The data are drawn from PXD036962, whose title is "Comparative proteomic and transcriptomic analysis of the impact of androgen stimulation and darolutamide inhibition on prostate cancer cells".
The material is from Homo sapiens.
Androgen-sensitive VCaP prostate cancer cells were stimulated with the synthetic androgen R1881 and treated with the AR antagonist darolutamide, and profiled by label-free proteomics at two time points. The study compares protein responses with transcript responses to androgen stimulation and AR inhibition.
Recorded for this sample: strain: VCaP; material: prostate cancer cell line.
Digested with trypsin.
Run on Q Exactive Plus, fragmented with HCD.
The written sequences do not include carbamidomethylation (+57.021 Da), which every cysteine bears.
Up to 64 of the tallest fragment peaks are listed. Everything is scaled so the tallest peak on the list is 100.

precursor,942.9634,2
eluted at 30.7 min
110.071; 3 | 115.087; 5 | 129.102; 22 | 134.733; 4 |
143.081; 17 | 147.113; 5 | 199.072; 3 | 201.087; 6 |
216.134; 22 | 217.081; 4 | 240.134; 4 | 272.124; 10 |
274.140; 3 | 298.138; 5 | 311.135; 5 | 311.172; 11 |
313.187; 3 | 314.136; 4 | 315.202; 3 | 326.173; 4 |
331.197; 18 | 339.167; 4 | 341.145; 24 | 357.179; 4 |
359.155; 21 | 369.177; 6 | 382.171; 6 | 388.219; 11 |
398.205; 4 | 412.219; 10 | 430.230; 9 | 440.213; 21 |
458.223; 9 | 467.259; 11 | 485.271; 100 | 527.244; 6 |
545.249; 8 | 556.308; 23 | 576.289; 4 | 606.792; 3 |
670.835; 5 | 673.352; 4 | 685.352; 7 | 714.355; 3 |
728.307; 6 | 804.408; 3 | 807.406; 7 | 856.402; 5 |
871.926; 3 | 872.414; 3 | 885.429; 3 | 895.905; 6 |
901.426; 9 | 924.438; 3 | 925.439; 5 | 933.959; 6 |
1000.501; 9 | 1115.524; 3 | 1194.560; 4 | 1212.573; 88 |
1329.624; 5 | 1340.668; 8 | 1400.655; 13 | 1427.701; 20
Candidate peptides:
* AAESVSKPDVSEEAPGPSK: secure, 99%
Molecular formula: C79H129N21O32
Monoisotopic mass: 1883.9113 Da
Precursor mass error: +0.5 ppm
Intensity explained: 84%
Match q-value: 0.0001
Protein's organism: Homo sapiens
Observed mass: 1883.912 Da
Peak annotations: 115.087 is a2, 129.102 is y1-H2O, 143.081 is b2, 147.113 is y1, 199.072 is int. ES-H2O, 201.087 is int. AE, 216.134 is y2-H2O, 217.081 is int. ES, 272.124 is b3, 274.140 is int. SVS, 298.138 is int. EAP, 313.187 is y3-H2O, 315.202 is int. VSK, 331.197 is y3, 339.167 is int. PGPS, 341.145 is b4-H2O, 359.155 is b4, 388.219 is y4, 430.230 is a5, 440.213 is b5-H2O, 458.223 is b5, 467.259 is y5-H2O, 485.271 is y5, 527.244 is b6-H2O, 556.308 is y6, 606.792 is y12++, 670.835 is y13++, 673.352 is b7, 685.352 is y7, 714.355 is y14++, 807.406 is y16++, 871.926 is y17++, 885.429 is b9, 901.426 is y9, 933.959 is prec-H2O++, 1000.501 is y10, 1115.524 is y11, 1194.560 is y12-H2O, 1212.573 is y12, 1329.624 is b13, 1340.668 is y13, 1400.655 is b14, 1427.701 is y14